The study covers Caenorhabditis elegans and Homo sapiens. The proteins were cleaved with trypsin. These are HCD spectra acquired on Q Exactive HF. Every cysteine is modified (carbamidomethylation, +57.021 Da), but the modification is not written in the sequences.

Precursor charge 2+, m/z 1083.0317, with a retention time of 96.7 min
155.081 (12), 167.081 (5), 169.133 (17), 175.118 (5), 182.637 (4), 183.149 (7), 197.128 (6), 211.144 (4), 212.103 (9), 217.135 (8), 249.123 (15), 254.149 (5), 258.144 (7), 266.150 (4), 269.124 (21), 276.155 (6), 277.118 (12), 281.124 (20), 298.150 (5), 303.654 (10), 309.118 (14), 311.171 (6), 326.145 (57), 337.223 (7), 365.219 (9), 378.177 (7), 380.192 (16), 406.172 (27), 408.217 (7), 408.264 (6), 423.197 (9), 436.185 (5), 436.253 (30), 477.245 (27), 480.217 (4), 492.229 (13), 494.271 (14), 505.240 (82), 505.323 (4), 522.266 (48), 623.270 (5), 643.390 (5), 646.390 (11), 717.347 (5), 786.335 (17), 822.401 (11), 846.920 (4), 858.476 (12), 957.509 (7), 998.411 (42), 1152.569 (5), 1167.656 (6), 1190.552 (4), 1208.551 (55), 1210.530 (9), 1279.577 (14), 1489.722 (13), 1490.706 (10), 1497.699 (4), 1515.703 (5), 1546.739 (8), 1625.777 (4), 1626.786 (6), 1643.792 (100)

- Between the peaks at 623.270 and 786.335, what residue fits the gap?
  The spacing of 163.065 matches tyrosine (Y), whose residue mass is 163.063.

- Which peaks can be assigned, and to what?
  155.081 [b2] | 169.133 [internal-PV-CO] | 183.149 [internal-PL-CO] | 197.128 [internal-PV] | 211.144 [internal-PL] | 212.103 [b3] | 254.149 [internal-VPG] | 258.144 [y2-H2O] | 269.124 [internal-PGN] | 276.155 [y2] | 298.150 [a4] | 309.118 [b4-NH3] | 311.171 [internal-NPV] | 326.145 [b4] | 365.219 [internal-PGPL] | 406.172 [b5-NH3] | 423.197 [b5] | 436.253 [internal-PGPLA] | 492.229 [y4] | 494.271 [a6] | 505.240 [b6-NH3] | 522.266 [b6] | 623.270 [y5] | 786.335 [y6] | 822.401 [y15²⁺] | 957.509 [b11] | 998.411 [y8] | 1167.656 [b13] | 1208.551 [y10] | 1279.577 [y11] | 1489.722 [y13] | 1546.739 [y14] | 1625.777 [y15-H2O] | 1626.786 [y15-H2O+i] | 1643.792 [y15]

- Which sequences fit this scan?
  {"GPGNPVPGPLAPLPDYMSEEK": 0.99}

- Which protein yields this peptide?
  Pre-mRNA-processing-splicing factor 8 (PRPF8, Q6P2Q9, Homo sapiens), residues 9 to 29.

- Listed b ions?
  b2, b3, b4, b5, b6, b11 and b13.

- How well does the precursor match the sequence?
  theoretical_mz=1083.0328; error=-1.0 ppm.